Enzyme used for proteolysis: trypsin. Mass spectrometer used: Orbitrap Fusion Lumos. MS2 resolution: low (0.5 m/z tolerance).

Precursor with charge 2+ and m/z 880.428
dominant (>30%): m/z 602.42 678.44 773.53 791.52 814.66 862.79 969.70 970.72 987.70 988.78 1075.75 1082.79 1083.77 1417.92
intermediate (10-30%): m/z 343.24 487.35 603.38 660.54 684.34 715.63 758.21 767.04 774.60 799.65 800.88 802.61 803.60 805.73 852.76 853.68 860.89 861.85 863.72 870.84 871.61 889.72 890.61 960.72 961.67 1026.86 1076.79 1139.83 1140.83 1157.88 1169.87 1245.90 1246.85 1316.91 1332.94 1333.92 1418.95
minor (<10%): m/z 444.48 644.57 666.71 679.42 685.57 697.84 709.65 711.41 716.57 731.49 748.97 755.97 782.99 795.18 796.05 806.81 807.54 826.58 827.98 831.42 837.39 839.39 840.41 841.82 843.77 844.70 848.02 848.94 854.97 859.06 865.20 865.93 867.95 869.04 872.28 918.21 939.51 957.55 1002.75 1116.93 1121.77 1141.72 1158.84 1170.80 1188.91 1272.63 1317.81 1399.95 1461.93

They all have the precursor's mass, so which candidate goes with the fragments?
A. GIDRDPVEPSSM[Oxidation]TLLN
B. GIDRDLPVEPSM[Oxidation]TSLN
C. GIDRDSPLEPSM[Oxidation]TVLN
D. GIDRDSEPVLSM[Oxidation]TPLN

Choice D (GIDRDSEPVLSM[Oxidation]TPLN).

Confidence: confident
Matched peaks:
444.48,y4
644.57,b6
660.54,y6-H2O
678.44,y6
679.42,y6 13C
709.65,b13 2+
758.21,b14 2+
773.53,b7
791.52,y7
814.66,b15 2+
969.70,b9
970.72,b9 13C
987.70,y9
988.78,y9 13C
1082.79,b10
1083.77,b10 13C
1116.93,y10
1169.87,b11
1170.80,b11 13C
1316.91,b12
1317.81,b12 13C
1399.95,b13-H2O
1417.92,b13
1418.95,b13 13C